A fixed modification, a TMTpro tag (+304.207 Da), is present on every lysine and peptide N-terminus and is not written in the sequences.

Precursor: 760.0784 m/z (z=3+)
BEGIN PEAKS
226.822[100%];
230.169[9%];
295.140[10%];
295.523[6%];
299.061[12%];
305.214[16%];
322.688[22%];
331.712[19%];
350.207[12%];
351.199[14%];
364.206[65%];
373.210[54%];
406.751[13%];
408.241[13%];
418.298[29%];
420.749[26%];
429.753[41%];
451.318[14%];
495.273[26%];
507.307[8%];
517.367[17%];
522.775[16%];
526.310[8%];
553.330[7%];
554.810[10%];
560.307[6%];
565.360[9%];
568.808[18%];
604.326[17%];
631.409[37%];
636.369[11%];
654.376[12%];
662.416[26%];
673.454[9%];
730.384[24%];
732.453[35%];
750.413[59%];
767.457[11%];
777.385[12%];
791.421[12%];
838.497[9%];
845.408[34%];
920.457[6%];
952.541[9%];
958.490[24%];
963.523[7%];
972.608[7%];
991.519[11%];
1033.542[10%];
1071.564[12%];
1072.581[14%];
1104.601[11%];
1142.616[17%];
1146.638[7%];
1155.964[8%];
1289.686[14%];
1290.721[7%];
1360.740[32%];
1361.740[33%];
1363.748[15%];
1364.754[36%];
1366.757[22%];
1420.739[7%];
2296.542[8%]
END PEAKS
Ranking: {"TTHTLMFALIDALEQNR": "99%"}
Elemental formula: C94[13C]7H165N25[15N]2O30S | Monoisotopic mass: 2277.2112 Da | Precursor error: +1.0 ppm | Matched intensity: 35% | Bonds covered: 10 of 16 | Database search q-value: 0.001 | Source protein: Alkylphosphonate ABC tranporter (phoD, Q6MPJ4) | Organism: Bdellovibrio bacteriovorus | Neutral mass: 2277.213 Da
Peak assignments:
* 305.214 = tag ion
* 322.688 = b3 2+
* 364.206 = b4-H2O 2+
* 373.210 = b4 2+
* 420.749 = b5-H2O 2+
* 429.753 = b5 2+
* 495.273 = b6 2+
* 507.307 = b2
* 568.808 = b7 2+
* 604.326 = b8 2+
* 730.384 = y6
* 845.408 = y7
* 958.490 = y8
* 1071.564 = y9
* 1142.616 = y10
* 1289.686 = y11
* 1420.739 = y12
Apparently also in the isolation window: TFTIANVIADLQRPTM(ox)VLAPNK (4+, m/z 760.19): y1 451.318, b2 553.330, y2 565.360, b3 654.376, y3 662.416, b4 767.457, b5 838.497, b6 952.541

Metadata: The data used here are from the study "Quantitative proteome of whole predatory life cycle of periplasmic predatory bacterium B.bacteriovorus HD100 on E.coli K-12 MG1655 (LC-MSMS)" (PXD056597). Organism: Bdellovibrio bacteriovorus HD100. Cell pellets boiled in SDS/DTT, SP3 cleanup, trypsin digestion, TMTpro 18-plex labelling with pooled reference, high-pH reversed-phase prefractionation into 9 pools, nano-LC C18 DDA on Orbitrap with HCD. Recorded for this sample: strain: HD100 and K-12 MG1655; material: cell pellet; genotype: wild type; medium: Ca/HEPES buffer. Peptides were produced with trypsin as the protease. Measurements were performed with Orbitrap Fusion Lumos as the instrument.